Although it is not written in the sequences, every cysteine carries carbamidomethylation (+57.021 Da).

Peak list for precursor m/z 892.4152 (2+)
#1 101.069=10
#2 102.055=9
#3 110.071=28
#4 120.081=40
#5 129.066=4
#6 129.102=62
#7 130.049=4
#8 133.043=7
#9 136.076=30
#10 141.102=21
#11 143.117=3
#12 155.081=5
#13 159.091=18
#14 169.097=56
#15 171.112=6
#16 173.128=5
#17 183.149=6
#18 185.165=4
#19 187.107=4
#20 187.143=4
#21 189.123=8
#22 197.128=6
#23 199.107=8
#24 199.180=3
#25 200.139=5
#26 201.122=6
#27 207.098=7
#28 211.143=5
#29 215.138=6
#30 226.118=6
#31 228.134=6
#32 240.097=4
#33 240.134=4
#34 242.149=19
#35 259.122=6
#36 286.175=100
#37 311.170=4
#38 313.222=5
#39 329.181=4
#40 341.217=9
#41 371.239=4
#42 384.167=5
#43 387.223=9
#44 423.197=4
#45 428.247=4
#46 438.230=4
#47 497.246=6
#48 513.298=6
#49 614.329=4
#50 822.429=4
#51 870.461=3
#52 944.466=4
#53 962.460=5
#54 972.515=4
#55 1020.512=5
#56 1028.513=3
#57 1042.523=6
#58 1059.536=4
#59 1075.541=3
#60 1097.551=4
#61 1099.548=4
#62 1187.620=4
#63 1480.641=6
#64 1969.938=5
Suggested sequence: AGIVSWGSGFCSTSTPAV
Estimated confidence: 90%
Chemical formula: C78H118N20O26S
Monoisotopic mass: 1782.8247 Da
Precursor error: -5.0 ppm
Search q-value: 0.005
Annotation:
mz,ion
286.175,y3
120.081,Imm-F
242.149,b3
159.091,Imm-W
341.217,b4
387.223,y4
189.123,y2
133.043,Imm-C(cam)
171.112,y2-H2O
1480.641,b15-H2O
313.222,a4
129.066,b2
428.247,b5
614.329,b6
944.466,b10-H2O

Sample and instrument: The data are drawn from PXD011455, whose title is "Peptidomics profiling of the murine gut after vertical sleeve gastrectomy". In terms of species, the sample is from Mus musculus. Experimental condition: extract: 80% acetonitrile supernatant, HLB solid phase extraction, reduced and alkylated peptides. The peptides were measured without protease digestion. Analysis was carried out on Q Exactive.